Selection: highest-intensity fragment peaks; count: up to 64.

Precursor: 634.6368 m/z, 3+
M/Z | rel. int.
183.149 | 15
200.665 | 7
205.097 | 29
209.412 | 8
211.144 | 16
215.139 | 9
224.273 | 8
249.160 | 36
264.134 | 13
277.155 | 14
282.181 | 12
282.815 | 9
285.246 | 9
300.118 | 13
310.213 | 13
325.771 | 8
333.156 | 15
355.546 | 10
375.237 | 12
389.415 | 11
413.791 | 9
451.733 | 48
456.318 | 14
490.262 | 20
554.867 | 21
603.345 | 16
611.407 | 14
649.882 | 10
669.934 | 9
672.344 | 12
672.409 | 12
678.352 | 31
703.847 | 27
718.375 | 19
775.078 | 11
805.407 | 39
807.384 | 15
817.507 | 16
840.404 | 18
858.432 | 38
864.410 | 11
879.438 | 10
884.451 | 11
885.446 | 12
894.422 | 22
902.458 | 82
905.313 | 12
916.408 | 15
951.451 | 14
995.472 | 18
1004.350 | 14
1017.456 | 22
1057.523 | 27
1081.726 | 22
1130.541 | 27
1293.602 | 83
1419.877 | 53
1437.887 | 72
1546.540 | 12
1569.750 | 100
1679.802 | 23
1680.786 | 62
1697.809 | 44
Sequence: GFQYLYLTSEGMETLK with a sodium ion in place of a proton (+21.982 Da) (unlocalised)
Est. probability: 90%
Source protein: Acetyl-CoA carboxylase (ACC1, Q00955)
Ions assigned: 205.097 b2; 333.156 b3; 678.352 y6; 703.847 y12^2; 840.404 y14-H2O^2; 885.446 b7; 916.408 y8; 951.451 parent^2; 1017.456 y9; 1130.541 y10; 1293.602 y11; 1569.750 y13; 1679.802 y14-H2O; 1680.786 y14-NH3; 1697.809 y14

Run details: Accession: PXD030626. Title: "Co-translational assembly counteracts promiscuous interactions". Organism of origin: Saccharomyces cerevisiae. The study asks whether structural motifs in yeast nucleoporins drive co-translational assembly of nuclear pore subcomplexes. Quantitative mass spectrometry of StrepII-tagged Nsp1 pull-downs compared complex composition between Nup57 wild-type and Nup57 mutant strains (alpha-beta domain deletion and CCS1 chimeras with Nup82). Sample details: material: affinity pull-down eluate. Digestion of the proteins employed trypsin. Data were collected on Orbitrap Fusion Lumos. Multiply charged fragments may be listed at their singly charged m/z, since the data were charge-deconvoluted.